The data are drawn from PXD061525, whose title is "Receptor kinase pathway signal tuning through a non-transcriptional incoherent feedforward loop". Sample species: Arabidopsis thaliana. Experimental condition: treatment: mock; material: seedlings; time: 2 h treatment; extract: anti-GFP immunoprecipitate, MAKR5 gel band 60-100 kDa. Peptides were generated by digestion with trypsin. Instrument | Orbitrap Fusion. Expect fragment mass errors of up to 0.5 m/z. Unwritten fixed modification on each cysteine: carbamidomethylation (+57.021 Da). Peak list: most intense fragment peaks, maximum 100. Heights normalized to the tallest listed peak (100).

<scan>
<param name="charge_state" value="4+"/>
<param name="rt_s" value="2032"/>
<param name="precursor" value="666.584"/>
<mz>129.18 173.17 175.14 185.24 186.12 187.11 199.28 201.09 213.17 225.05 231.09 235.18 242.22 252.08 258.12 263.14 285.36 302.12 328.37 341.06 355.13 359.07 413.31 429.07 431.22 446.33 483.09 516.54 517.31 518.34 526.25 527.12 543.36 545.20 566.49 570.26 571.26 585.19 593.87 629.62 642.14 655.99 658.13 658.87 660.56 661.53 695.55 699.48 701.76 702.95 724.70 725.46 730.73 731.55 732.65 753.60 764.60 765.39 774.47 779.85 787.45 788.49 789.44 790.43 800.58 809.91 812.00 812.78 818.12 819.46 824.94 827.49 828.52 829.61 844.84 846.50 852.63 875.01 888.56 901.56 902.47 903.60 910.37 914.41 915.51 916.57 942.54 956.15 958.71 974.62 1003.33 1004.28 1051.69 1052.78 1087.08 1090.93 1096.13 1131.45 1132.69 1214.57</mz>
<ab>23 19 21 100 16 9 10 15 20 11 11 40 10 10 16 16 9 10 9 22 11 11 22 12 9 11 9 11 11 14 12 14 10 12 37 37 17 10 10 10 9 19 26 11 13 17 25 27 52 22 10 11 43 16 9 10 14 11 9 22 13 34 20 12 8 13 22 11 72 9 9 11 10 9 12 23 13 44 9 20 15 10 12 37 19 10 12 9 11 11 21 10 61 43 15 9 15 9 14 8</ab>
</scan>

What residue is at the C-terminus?
Arginine, symbol R.

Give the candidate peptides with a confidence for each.
LVDFSPGEKYLVTYHSQEPSNPR
Estimated probability: 99%
Other candidates: nothing close

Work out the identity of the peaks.
175.14 -> y1 | 185.24 -> a2 | 213.17 -> b2 | 570.26 -> y5 | 571.26 -> y5 isotope | 701.76 -> y18 3+ | 725.46 -> b13 2+ | 730.73 -> y19 3+ | 764.60 -> y13 2+ | 818.12 -> y21 3+ | 827.49 -> y7 | 914.41 -> y8 | 915.51 -> y8 isotope | 1051.69 -> y18 2+ | 1096.13 -> b19 2+ | 1214.57 -> y10

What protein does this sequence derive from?
Eukaryotic translation initiation factor 3 subunit B (TIF3B1, Q9C5Z1), residues 254 to 276 (other genes whose proteins hold it: 4).

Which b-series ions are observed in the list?
b2, b13 and b19.

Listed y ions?
y1, y5, y7, y8, y10, y13, y18, y19 and y21.

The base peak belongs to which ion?
For m/z 185.24, the assignment is a2: the first 2 residues (LV), charge 1+, minus CO.